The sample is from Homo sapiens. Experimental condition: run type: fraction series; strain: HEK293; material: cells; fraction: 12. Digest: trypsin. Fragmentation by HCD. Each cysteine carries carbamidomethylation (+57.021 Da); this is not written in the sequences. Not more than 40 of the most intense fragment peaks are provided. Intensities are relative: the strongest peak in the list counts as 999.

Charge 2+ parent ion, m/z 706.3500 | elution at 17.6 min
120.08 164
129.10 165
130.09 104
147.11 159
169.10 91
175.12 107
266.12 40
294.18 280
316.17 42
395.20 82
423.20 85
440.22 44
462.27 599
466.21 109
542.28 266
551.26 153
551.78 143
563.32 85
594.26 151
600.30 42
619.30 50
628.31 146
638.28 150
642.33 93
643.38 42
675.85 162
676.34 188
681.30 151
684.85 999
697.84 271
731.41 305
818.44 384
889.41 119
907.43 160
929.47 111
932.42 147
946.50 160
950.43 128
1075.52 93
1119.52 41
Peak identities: immonium F at 120.08; a1 at 129.10; y1-NH3 at 130.09; y1 at 147.11; int(PA) at 169.10; y2 at 294.18; int(PAF) at 316.17; y4 at 462.27; b4 at 466.21; y10(2+) at 542.28; y5 at 563.32; b5 at 594.26; y12-H2O(2+) at 619.30; y12(2+) at 628.31; b6 at 681.30; p-NH3(2+) at 697.84; y7 at 731.41; y8 at 818.44; y9-NH3 at 929.47; b9-H2O at 932.42; y9 at 946.50; b9 at 950.43
Shortlist:
1. (carb)-LGDHQSPATPAFK, probability 99%
Matched intensity: 60%
Protein: Gem-associated protein 5 (GEMIN5, Q8TEQ6)
Organism: Homo sapiens